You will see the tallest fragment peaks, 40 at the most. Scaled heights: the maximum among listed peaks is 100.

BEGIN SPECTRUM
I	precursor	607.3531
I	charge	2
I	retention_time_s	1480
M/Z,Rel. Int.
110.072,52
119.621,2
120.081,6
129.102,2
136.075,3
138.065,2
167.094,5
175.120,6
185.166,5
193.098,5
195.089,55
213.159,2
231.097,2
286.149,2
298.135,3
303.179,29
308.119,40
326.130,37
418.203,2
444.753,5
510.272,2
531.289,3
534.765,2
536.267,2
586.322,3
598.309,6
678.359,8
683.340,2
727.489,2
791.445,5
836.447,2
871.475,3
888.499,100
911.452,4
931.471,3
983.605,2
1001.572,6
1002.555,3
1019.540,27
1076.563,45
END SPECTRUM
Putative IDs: {"TEANALQVIVR": "50%", "something else": "50%"}
Observed mass: 1212.692 Da
Peak assignments: 175.120 y1 | 983.605 y9 | 727.489 y6 | 231.097 b2
Probable co-eluting peptide: HGMPLFLDGAR, 2+, precursor 607.31. Ions: 195.089 b2 | 303.179 y3 | 326.130 b3 | 418.203 y4 | 531.289 y5 | 536.267 b5 | 678.359 y6 | 791.445 y7 | 888.499 y8 | 1019.540 y9 | 1076.563 y10

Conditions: Sample source (organism): Acididesulfobacillus acetoxydans. The peptides result from digestion with trypsin. MS instrument: Orbitrap Exploris 480 | fragmentation: HCD.